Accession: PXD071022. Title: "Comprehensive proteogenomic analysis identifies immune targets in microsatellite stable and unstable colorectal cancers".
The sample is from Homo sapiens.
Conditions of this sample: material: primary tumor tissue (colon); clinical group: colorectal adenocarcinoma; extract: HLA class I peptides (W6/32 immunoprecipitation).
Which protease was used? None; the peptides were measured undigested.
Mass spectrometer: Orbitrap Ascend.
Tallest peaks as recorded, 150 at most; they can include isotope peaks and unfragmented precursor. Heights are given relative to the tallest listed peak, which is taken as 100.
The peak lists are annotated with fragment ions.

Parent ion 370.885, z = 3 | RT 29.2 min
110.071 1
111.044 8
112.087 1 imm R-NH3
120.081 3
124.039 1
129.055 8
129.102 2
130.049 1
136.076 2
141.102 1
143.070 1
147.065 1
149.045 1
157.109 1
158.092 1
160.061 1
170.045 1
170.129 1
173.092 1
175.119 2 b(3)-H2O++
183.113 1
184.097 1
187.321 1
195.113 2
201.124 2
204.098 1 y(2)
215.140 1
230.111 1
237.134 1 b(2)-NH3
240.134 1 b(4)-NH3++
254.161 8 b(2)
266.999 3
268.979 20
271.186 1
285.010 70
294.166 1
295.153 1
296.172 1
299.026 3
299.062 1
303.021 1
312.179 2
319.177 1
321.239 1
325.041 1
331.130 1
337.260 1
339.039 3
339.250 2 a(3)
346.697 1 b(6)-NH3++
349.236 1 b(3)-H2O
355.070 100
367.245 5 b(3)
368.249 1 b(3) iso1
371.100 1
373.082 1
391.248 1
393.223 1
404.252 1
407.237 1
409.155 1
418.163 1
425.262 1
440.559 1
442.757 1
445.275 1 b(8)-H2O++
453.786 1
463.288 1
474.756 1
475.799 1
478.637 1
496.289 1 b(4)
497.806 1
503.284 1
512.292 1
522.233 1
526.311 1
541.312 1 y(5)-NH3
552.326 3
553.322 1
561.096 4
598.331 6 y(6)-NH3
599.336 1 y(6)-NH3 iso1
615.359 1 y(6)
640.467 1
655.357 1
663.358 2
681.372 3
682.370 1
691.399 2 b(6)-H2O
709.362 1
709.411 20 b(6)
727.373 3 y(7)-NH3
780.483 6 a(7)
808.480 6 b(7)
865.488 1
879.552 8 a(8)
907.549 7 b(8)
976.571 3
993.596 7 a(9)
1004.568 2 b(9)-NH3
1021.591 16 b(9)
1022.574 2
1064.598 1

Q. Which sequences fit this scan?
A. RPIEGRVVNA
Certainty: 99%

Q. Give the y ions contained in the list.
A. y2 and y6.

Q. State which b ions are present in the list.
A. b2, b3, b4, b6, b7, b8 and b9.